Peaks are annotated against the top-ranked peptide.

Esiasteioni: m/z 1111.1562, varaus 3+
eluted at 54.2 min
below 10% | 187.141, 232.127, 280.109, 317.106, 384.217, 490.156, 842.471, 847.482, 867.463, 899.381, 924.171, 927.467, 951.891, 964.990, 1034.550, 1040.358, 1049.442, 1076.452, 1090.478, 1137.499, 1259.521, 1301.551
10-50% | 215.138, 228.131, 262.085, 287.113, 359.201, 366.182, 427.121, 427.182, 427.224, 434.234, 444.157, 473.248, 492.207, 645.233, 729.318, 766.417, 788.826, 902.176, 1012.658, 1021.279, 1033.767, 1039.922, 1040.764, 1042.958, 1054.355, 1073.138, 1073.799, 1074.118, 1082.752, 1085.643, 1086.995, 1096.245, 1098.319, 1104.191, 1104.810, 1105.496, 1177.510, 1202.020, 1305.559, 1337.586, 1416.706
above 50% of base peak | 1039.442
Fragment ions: 187.141 is a2 | 215.138 is b2 | 729.318 is b7 | 1039.442 is y26³⁺ | 1049.442 is y8 | 1104.810 is precursor-H2O³⁺ | 1177.510 is y9 | 1301.551 is y21²⁺ | 1305.559 is y10
Leading candidate: LTPGC[Carbamidomethyl]EAEAETEAIC[Carbamidomethyl]FFVQQFTDMEHNR isolated at M+1
Confidence: uncertain
Neutral mass: 3330.447 Da (M+1 peak)

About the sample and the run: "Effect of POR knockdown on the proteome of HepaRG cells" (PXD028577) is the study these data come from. Biological source: Homo sapiens. Recorded for this sample: strain: HepaRG; material: differentiated HepaRG cells. Protease for the digest: trypsin. Instrument of acquisition: 6550 iFunnel Q-TOF LC/MS.